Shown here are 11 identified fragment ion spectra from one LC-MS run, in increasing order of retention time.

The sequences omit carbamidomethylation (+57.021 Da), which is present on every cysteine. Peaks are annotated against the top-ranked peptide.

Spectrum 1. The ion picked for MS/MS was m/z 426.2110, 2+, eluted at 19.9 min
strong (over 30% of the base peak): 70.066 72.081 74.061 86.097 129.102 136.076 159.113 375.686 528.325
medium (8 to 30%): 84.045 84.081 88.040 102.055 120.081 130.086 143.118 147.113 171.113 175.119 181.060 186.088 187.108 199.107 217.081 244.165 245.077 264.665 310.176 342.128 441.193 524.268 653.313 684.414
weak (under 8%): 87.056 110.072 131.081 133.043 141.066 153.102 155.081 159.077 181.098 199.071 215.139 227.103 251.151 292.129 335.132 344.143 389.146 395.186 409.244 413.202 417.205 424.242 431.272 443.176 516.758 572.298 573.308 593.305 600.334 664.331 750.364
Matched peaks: {"70.066": "Imm-P", "72.081": "Imm-V", "74.061": "a1", "84.045": "Imm-E-H2O", "84.081": "Imm-K-NH3", "88.040": "Imm-D", "102.055": "Imm-E", "129.102": "y1-H2O", "130.086": "y1-NH3", "136.076": "Imm-Y", "147.113": "y1", "171.113": "a2", "181.098": "b2-H2O", "199.107": "b2", "217.081": "int ED-CO", "227.103": "int PE", "245.077": "int ED", "310.176": "y2", "342.128": "int PED", "344.143": "int EDV", "375.686": "y6++", "409.244": "y3", "417.205": "p-H2O++", "443.176": "b4", "524.268": "y4", "653.313": "y5", "750.364": "y6"}
ID: TPEDVYK
P(correct): 99%
Formula: C38H58N8O14
Error: +0.2 ppm
Precursor neutral mass: 850.407 Da
Residues the ladder does not order: none

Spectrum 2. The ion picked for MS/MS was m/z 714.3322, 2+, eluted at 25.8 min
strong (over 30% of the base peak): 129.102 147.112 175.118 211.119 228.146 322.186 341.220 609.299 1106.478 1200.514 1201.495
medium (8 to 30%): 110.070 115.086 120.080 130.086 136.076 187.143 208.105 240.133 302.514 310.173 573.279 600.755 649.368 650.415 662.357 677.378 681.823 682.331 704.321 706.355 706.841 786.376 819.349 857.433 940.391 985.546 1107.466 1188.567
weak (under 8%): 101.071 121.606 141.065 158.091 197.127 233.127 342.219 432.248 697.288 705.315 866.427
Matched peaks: {"120.080": "Imm-F", "136.076": "Imm-Y", "158.091": "y1-NH3", "175.118": "y1", "211.119": "b2-NH3", "228.146": "b2", "322.186": "y2", "600.755": "y10++", "609.299": "y5", "705.315": "p-H2O++", "819.349": "b7", "940.391": "y8", "1106.478": "b10", "1200.514": "y10"}
ID: ARPYSEDSAEFR
P(correct): 90%
Formula: C61H90N18O22
Error: +1.5 ppm
Precursor neutral mass: 1426.650 Da
Residues the ladder does not order: A1-R2, P3-Y4, S5-D7, S8-E10

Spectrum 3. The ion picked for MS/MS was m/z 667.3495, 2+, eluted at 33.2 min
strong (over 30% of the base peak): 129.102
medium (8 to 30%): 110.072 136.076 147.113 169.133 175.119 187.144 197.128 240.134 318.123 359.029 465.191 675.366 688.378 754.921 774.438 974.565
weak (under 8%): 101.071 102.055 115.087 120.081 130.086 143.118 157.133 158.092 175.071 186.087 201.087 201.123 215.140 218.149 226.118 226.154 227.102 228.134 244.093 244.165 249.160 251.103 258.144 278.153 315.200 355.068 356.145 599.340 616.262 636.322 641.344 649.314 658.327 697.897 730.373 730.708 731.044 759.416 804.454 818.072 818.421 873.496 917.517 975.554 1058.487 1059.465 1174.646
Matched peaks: {"101.071": "Imm-Q", "102.055": "Imm-E", "129.102": "y1-H2O", "130.086": "y1-NH3", "147.113": "y1", "175.071": "b2", "201.123": "y2-NH3", "218.149": "y2", "675.366": "y6", "774.438": "y7", "873.496": "y8", "974.565": "y9"}
ID: SSGQTVVTLNEAK
P(correct): 90%
Formula: C55H96N16O22
Error: -3.0 ppm
Precursor neutral mass: 1332.684 Da
Residues the ladder does not order: G3-Q4, T8-E11

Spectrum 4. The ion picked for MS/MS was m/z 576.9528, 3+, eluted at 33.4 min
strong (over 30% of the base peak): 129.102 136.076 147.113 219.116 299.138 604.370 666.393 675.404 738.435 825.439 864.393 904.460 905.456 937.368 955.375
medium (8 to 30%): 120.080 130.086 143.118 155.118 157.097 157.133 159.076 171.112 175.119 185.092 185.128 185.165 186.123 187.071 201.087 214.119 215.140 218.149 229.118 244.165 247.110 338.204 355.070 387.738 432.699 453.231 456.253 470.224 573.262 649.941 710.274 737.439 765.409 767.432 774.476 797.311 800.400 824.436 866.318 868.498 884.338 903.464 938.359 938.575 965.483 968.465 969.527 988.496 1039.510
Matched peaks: {"129.102": "y1-H2O", "130.086": "y1-NH3", "147.113": "y1", "338.204": "y6++", "387.738": "y7++", "604.370": "y5", "675.404": "y6", "710.274": "b6", "774.476": "y7", "797.311": "b7", "866.318": "b8-H2O", "884.338": "b8", "937.368": "b9-H2O", "938.359": "b9-NH3", "955.375": "b9"}
ID: NDDHLDSSAVASKLEK
P(correct): 90%
Formula: C71H117N21O29
Error: +2.3 ppm
Precursor neutral mass: 1727.837 Da
Residues the ladder does not order: N1-D6, S12-E15

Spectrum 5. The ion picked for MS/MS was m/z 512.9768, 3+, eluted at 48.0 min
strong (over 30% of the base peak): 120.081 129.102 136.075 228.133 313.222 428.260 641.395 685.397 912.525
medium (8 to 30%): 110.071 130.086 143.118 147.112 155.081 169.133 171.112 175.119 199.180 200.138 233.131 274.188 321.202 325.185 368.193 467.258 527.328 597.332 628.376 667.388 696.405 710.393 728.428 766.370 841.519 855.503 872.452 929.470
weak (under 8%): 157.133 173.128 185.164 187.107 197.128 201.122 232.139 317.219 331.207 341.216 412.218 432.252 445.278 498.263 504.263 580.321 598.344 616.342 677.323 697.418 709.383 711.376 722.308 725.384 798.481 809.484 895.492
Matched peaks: {"129.102": "y1-H2O", "130.086": "y1-NH3", "147.112": "y1", "187.107": "y2-NH3", "317.219": "y3", "321.202": "y6++", "325.185": "int PVQ", "341.216": "int VQL", "368.193": "int PNGV", "412.218": "int SPVQ", "445.278": "y4", "467.258": "int PNGVV", "498.263": "b5", "527.328": "y5-NH3", "597.332": "b6", "641.395": "y6", "667.388": "b13++", "696.405": "b7", "728.428": "y7", "809.484": "b8", "841.519": "y8"}
ID: KTPNGVVLSPVQLGK
P(correct): 99%
Formula: C69H121N19O20
Error: +3.3 ppm
Precursor neutral mass: 1535.909 Da
Residues the ladder does not order: K1-G5, P10-V11

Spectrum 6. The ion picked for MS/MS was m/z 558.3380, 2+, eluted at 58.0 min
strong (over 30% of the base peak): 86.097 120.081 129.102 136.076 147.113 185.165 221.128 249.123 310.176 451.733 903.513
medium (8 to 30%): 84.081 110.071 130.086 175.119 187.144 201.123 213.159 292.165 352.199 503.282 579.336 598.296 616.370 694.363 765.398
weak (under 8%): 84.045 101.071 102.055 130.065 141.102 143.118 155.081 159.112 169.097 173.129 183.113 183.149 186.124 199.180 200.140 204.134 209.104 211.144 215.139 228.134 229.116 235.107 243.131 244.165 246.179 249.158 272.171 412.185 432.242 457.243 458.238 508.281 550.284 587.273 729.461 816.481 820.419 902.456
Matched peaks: {"84.045": "Imm-E-H2O", "84.081": "Imm-K-NH3", "86.097": "Imm-L/I", "102.055": "Imm-E", "129.102": "y1-H2O", "130.086": "y1-NH3", "147.113": "y1", "185.165": "a2", "213.159": "b2", "246.179": "y2", "432.242": "y4", "503.282": "y5", "616.370": "y6", "816.481": "y8", "903.513": "y9"}
ID: VLSSLIAGEVK
P(correct): 99%
Formula: C50H90N12O16
Error: +1.5 ppm
Precursor neutral mass: 1114.661 Da
Residues the ladder does not order: V1-L2, S4-L5, G8-E9

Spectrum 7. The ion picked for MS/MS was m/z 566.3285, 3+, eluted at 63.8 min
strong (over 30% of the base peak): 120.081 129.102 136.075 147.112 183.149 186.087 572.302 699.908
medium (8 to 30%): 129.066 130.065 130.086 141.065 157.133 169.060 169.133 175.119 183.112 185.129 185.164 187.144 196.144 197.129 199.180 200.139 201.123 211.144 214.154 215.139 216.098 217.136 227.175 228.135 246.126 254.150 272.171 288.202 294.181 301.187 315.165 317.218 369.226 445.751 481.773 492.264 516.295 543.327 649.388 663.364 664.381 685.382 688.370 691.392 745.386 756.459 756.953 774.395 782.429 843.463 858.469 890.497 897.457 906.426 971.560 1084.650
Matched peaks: {"120.081": "Imm-F", "129.102": "y1-H2O", "130.086": "y1-NH3", "147.112": "y1", "169.060": "b2-NH3", "186.087": "b2", "315.165": "int TNV", "317.218": "y3", "649.388": "y11++", "691.392": "y12-NH3++", "699.908": "y12++", "843.463": "y7", "971.560": "y8", "1084.650": "y9"}
ID: ANITNVLKEHFIGLK
P(correct): 99%
Formula: C78H129N21O21
Error: -2.1 ppm
Precursor neutral mass: 1695.964 Da
Residues the ladder does not order: A1-N2, N5-V6, E9-I12, G13-L14

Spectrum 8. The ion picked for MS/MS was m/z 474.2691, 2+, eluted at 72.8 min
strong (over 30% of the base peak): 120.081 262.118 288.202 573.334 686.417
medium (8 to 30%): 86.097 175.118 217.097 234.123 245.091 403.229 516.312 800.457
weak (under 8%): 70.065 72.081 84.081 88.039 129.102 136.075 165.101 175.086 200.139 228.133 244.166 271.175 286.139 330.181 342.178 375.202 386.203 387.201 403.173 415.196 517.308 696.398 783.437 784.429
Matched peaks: {"86.097": "Imm-L/I", "88.039": "Imm-D", "120.081": "Imm-F", "175.118": "y1", "200.139": "int NL-CO", "228.133": "int NL", "234.123": "a2", "245.091": "b2-NH3", "262.118": "b2", "271.175": "y2-NH3", "286.139": "int GLD", "288.202": "y2", "375.202": "b3", "386.203": "y3-NH3", "403.229": "y3", "415.196": "b4-NH3", "516.312": "y4", "573.334": "y5", "686.417": "y6", "783.437": "y7-NH3", "800.457": "y7"}
ID: FNLGLDLR
P(correct): 99%
Formula: C43H70N12O12
Error: +0.0 ppm
Precursor neutral mass: 946.524 Da
Residues the ladder does not order: none

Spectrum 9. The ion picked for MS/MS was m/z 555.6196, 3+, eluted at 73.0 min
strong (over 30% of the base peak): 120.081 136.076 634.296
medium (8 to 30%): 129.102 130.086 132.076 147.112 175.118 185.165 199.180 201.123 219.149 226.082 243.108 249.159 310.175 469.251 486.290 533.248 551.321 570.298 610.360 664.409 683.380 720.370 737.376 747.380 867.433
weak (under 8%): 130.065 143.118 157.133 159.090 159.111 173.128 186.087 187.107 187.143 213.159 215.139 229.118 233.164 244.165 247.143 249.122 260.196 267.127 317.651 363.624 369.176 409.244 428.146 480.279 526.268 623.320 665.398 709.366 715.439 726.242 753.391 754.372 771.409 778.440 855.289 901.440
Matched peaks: {"120.081": "Imm-F", "175.118": "y1", "186.087": "b2", "267.127": "y4++", "317.651": "y5++", "369.176": "b4-NH3", "469.251": "y4-CH4SO", "533.248": "y4", "570.298": "y5-CH4SO", "634.296": "y5", "683.380": "y6-CH4SO", "747.380": "y6", "753.391": "b8-H2O", "754.372": "b8-NH3", "901.440": "b9-NH3"}
ID: QGVTSLANFITPNM[+15.9949]R
P(correct): 90%
Formula: C71H117N21O23S
Error: +1.1 ppm
Precursor neutral mass: 1663.837 Da
Residues the ladder does not order: Q1-G2, V3-F9, P12-M14

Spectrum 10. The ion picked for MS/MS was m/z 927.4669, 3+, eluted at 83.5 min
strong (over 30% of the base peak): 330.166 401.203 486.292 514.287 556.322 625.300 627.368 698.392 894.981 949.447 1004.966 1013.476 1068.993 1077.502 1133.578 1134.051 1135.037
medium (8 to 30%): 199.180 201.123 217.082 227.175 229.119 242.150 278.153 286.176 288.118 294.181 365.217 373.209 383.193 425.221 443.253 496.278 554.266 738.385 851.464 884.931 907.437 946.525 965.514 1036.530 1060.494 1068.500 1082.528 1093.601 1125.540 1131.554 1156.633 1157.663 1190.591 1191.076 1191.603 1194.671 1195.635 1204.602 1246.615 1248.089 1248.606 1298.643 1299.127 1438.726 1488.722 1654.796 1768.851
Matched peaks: {"199.180": "int II-CO", "201.123": "int DI-CO", "217.082": "int TD", "227.175": "int II", "229.119": "int DI", "242.150": "int IQ", "278.153": "y2", "286.176": "b3", "288.118": "int ATD", "330.166": "int TDI", "373.209": "a4", "383.193": "b4-H2O", "401.203": "b4", "425.221": "y3", "443.253": "int TDII", "486.292": "a5", "496.278": "b5-H2O", "514.287": "b5", "554.266": "y4", "625.300": "y5", "627.368": "b6", "738.385": "y6", "851.464": "y7", "884.931": "y15++", "949.447": "y16++", "965.514": "y8", "1004.966": "y17-NH3++", "1013.476": "y17++", "1068.500": "y18-H2O++", "1068.993": "y18-NH3++", "1077.502": "y18++", "1093.601": "y9", "1125.540": "y19-NH3++", "1134.051": "y19++", "1190.591": "y20++", "1194.671": "y10", "1248.089": "y21++", "1298.643": "y22++", "1438.726": "y12", "1654.796": "y14", "1768.851": "y15"}
ID: IATDIIQQENTDDETKNLIAEFMK
P(correct): 90%
Formula: C119H194N30O44S
Error: +7.3 ppm
Precursor neutral mass: 2779.379 Da
Residues the ladder does not order: I1-A2, T11-D12, D13-E14, M23-K24

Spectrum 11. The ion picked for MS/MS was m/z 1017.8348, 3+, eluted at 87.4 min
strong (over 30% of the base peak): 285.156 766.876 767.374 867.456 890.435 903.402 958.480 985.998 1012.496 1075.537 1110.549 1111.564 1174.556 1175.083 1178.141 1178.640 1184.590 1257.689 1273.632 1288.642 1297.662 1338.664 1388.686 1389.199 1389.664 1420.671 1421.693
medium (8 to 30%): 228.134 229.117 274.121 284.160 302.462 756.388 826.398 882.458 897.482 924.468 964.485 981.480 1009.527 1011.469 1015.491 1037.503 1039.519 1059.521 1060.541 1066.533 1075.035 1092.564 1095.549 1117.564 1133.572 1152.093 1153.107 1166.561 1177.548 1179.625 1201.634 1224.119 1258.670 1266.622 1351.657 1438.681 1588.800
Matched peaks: {"766.876": "b12++", "767.374": "b6-NH3", "958.480": "y8", "1012.496": "b8", "1059.521": "y9", "1174.556": "y10", "1273.632": "y11", "1420.671": "y12"}
ID: EIHKEFDLPFFEVFVDTPLNVCEAR
P(correct): 90%
Formula: C141H207N33O41S
Error: -0.7 ppm
Precursor neutral mass: 3050.483 Da
Residues the ladder does not order: E1-L8, P9-E12, P18-R25

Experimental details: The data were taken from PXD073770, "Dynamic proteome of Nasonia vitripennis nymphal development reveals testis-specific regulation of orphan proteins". The sample under study is from Nasonia vitripennis. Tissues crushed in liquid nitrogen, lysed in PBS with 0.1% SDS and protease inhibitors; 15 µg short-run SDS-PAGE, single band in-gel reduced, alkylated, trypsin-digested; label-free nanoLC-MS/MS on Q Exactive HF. Digestion protease: trypsin. Instrument for these spectra: Q Exactive HF.